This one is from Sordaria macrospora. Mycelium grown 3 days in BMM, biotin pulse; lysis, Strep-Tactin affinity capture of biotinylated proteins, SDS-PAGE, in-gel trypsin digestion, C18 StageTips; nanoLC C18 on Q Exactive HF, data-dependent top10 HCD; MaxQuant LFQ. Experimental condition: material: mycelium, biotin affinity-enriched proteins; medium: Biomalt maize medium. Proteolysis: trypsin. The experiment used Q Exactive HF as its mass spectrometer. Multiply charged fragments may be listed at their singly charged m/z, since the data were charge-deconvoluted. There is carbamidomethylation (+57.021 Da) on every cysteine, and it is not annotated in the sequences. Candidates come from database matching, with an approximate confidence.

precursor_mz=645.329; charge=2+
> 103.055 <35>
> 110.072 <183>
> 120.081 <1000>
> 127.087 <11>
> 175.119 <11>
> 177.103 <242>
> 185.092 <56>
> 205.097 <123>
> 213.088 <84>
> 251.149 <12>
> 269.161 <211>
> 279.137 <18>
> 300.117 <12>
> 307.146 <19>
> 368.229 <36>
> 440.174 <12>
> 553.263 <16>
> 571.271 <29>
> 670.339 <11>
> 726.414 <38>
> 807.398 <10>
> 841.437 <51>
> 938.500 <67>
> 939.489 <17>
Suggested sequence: GFFPDSGTLVHL 0.99
Formula: C61H88N14O17
Share of listed intensity explained: 93%
Protein's organism: Sordaria macrospora
Measured neutral mass: 1288.643 Da
Peptide ends: one end was not made by the enzyme
Order not shown by the fragments: G1-F2, S6-L9, H11-L12
Ion assignments: 120.08 = F immonium, 177.10 = a2, 269.16 = y2, 110.07 = H immonium, 205.10 = b2, 213.09 = internal PD, 938.50 = y9, 185.09 = internal PD-CO, 841.44 = y8, 726.41 = y7, 368.23 = y3, 571.27 = internal PDSGTL, 251.15 = y2-H2O, 300.12 = internal PDS